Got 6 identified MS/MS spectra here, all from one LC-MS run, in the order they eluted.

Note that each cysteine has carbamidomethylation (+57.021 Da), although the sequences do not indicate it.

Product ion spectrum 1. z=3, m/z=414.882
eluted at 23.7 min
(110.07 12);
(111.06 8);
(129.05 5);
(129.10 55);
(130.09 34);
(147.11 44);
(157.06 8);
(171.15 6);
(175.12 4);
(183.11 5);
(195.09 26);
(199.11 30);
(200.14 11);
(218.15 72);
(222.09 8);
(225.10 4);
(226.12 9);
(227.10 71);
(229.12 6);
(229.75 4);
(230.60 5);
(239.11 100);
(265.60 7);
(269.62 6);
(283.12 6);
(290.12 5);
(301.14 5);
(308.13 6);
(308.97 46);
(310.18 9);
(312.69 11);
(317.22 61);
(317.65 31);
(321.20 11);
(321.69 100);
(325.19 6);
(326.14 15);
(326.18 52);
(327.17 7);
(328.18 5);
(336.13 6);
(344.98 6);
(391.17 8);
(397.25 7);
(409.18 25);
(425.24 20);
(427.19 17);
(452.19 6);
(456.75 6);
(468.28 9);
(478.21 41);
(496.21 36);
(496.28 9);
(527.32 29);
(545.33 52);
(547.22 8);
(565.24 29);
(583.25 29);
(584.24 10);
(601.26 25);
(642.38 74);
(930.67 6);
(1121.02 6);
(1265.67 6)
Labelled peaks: {"147.11": "y1", "218.15": "y2", "317.22": "y3", "545.33": "y5", "642.38": "y6", "321.69": "y6^2", "239.11": "b2", "427.19": "b4", "601.26": "b6", "129.10": "y1-H2O", "130.09": "y1-NH3", "200.14": "y2-H2O", "111.06": "b2-H2O^2", "308.13": "b3-H2O", "409.18": "b4-H2O", "496.21": "b5-H2O", "583.25": "b6-H2O", "199.11": "internal-PQ[Deamidated]-CO", "225.10": "internal-HS", "227.10": "internal-PQ[Deamidated]", "229.12": "internal-Q[Deamidated]V", "425.24": "internal-PQ[Deamidated]VV", "496.28": "internal-PQ[Deamidated]VVA", "110.07": "imm. H"}
ID: THSTSSPQ[Deamidated]VVAK - 0.99

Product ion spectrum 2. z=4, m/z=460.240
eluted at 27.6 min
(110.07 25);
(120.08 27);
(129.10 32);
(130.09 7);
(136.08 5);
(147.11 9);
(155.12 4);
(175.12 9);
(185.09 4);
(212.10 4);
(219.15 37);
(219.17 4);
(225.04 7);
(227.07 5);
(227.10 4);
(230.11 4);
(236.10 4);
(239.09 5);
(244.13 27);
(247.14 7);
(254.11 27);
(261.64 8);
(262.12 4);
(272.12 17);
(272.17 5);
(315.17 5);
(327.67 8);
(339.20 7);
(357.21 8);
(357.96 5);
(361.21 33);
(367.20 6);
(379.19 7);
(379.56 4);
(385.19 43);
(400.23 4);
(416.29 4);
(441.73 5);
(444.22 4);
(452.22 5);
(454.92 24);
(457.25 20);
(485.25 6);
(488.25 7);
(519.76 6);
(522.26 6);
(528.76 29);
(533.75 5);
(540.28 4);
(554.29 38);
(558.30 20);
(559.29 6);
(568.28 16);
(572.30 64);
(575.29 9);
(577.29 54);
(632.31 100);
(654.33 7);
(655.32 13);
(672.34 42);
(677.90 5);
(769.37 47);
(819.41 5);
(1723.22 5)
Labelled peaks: {"175.12": "y1", "488.25": "y4", "575.29": "y5", "632.31": "y6", "769.37": "y7", "385.19": "y7^2", "441.73": "y8^2", "485.25": "y9^2", "528.76": "y10^2", "577.29": "y11^2", "244.13": "b2", "572.30": "b6", "519.76": "y10-H2O^2", "568.28": "y11-H2O^2", "227.10": "b2-NH3", "554.29": "b6-H2O", "185.09": "internal-PS", "212.10": "internal-SAA-H2O", "230.11": "internal-SAA", "254.11": "internal-PSS-H2O", "272.12": "internal-PSS", "110.07": "imm. H"}
ID: KN[Deamidated]VSAAIPSSIHGSANQR - 0.90

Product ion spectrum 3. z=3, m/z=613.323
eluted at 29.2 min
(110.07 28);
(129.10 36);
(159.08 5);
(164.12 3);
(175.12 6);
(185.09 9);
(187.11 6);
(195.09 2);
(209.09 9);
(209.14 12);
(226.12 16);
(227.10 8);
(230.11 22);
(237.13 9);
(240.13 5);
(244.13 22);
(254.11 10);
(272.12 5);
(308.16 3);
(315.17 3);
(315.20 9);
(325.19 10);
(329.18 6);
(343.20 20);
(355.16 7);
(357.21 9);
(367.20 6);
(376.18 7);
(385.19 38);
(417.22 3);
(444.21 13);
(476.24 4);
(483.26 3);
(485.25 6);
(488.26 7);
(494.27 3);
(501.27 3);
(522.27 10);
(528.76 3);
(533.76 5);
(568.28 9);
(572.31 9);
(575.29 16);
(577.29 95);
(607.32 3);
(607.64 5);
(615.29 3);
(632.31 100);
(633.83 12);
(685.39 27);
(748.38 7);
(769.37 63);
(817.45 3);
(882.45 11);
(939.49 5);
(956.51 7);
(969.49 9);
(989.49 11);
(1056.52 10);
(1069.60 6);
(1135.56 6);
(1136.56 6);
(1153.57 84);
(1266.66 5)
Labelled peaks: {"175.12": "y1", "417.22": "y3", "488.26": "y4", "575.29": "y5", "632.31": "y6", "769.37": "y7", "385.19": "y7^2", "882.45": "y8", "969.49": "y9", "485.25": "y9^2", "1056.52": "y10", "528.76": "y10^2", "1153.57": "y11", "577.29": "y11^2", "1266.66": "y12", "633.83": "y12^2", "748.38": "y15^2", "244.13": "b2", "343.20": "b3", "501.27": "b5", "572.31": "b6", "685.39": "b7", "956.51": "b10", "1069.60": "b11", "615.29": "y6-NH3", "376.18": "y7-H2O^2", "476.24": "y9-H2O^2", "1135.56": "y11-H2O", "1136.56": "y11-NH3", "568.28": "y11-H2O^2", "226.12": "b2-H2O", "227.10": "b2-NH3", "325.19": "b3-H2O", "483.26": "b5-H2O", "315.20": "a3", "607.32": "precursor-H2O^3", "607.64": "precursor-NH3^3", "159.08": "internal-SA", "185.09": "internal-PS", "187.11": "internal-VS", "195.09": "internal-HG", "230.11": "internal-SAA", "254.11": "internal-PSS-H2O", "272.12": "internal-PSS", "329.18": "internal-VSAA", "522.27": "internal-PSSIH", "110.07": "imm. H"}
ID: KN[Deamidated]VSAAIPSSIHGSANQR - 0.99

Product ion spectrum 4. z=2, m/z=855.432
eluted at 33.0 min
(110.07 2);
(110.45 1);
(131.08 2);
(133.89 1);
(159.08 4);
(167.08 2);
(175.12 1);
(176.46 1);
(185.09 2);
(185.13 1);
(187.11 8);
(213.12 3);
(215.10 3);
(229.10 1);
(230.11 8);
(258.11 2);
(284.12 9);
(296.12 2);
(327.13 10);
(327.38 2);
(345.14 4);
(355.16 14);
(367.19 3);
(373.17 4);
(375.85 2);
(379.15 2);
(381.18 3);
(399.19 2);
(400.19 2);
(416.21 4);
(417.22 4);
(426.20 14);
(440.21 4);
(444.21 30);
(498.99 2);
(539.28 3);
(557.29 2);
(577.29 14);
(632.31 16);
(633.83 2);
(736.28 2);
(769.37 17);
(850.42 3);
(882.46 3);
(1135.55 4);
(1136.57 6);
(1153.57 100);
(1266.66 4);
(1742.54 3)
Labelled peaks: {"175.12": "y1", "417.22": "y3", "632.31": "y6", "769.37": "y7", "882.46": "y8", "1153.57": "y11", "577.29": "y11^2", "1266.66": "y12", "633.83": "y12^2", "215.10": "b2", "373.17": "b4", "444.21": "b5", "557.29": "b6", "400.19": "y3-NH3", "1135.55": "y11-H2O", "284.12": "b3-H2O", "355.16": "b4-H2O", "426.20": "b5-H2O", "539.28": "b6-H2O", "187.11": "a2", "416.21": "a5", "131.08": "internal-SA-CO", "159.08": "internal-SA", "167.08": "internal-PS-H2O", "185.09": "internal-PS", "185.13": "internal-AI", "230.11": "internal-SAA", "110.07": "imm. H"}
ID: N[Deamidated]VSAAIPSSIHGSANQR - 0.99

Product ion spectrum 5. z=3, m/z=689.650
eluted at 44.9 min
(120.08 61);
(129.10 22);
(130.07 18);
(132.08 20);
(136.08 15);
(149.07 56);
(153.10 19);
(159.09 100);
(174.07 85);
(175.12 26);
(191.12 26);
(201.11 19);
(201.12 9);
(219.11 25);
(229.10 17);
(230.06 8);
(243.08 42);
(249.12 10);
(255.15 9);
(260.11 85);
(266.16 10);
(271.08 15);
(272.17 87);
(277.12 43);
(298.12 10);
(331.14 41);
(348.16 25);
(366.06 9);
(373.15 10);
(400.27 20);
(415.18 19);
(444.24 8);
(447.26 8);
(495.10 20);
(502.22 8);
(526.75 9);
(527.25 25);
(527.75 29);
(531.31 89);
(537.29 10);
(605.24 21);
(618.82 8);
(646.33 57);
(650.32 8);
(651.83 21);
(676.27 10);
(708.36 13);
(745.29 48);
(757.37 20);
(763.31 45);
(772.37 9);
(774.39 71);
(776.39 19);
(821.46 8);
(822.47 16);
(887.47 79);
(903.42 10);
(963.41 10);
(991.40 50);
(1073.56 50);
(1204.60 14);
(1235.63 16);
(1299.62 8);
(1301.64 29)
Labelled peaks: {"175.12": "y1", "272.17": "y2", "400.27": "y3", "531.31": "y4", "266.16": "y4^2", "646.33": "y5", "774.39": "y6", "887.47": "y7", "444.24": "y7^2", "1073.56": "y8", "537.29": "y8^2", "1204.60": "y9", "1301.64": "y10", "260.11": "b2", "331.14": "b3", "255.15": "y2-NH3", "757.37": "y6-NH3", "243.08": "b2-NH3", "191.12": "internal-AF-CO", "201.11": "internal-PM-CO", "219.11": "internal-AF", "229.10": "internal-PM", "249.12": "internal-FE-CO", "277.12": "internal-FE", "348.16": "internal-AFE", "415.18": "internal-PMW", "120.08": "imm. F", "159.09": "imm. W"}
ID: MQAFEASPMWLQDMKPR via the M+1 peak - 0.90

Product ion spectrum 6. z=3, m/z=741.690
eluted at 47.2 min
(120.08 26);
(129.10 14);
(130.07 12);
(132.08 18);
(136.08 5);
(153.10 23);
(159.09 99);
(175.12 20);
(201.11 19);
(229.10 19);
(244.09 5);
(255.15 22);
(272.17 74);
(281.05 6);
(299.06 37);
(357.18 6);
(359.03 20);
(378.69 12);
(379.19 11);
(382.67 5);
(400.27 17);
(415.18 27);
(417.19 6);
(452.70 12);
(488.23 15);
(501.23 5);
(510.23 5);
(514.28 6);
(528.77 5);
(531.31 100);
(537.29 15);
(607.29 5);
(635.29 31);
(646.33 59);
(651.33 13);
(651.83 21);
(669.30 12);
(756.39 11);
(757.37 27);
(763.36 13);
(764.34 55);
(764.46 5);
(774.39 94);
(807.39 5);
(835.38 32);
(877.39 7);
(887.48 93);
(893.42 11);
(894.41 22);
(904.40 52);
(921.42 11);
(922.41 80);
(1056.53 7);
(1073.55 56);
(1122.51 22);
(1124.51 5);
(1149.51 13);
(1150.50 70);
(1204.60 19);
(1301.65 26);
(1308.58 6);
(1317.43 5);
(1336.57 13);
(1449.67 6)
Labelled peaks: {"175.12": "y1", "272.17": "y2", "400.27": "y3", "531.31": "y4", "646.33": "y5", "774.39": "y6", "887.48": "y7", "1073.55": "y8", "537.29": "y8^2", "1204.60": "y9", "1301.65": "y10", "651.33": "y10^2", "417.19": "b3", "488.23": "b4", "635.29": "b5", "764.34": "b6", "382.67": "b6^2", "835.38": "b7", "922.41": "b8", "510.23": "b9^2", "1150.50": "b10", "1336.57": "b11", "1449.67": "b12", "255.15": "y2-NH3", "514.28": "y4-NH3", "756.39": "y6-H2O", "378.69": "y6-H2O^2", "379.19": "y6-NH3^2", "1056.53": "y8-NH3", "528.77": "y8-NH3^2", "904.40": "b8-H2O", "452.70": "b8-H2O^2", "501.23": "b9-H2O^2", "807.39": "a7", "894.41": "a8", "1122.51": "a10", "1308.58": "a11", "201.11": "internal-PM-CO", "229.10": "internal-PM", "244.09": "internal-QD", "357.18": "internal-LQD", "415.18": "internal-PMW", "120.08": "imm. F", "159.09": "imm. W"}
ID: RMQ[Deamidated]AFEASPMWLQDMKPR - 0.99

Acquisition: The sample was taken from Homo sapiens. The peptides result from digestion with trypsin. The technique used to fragment the peptides was HCD.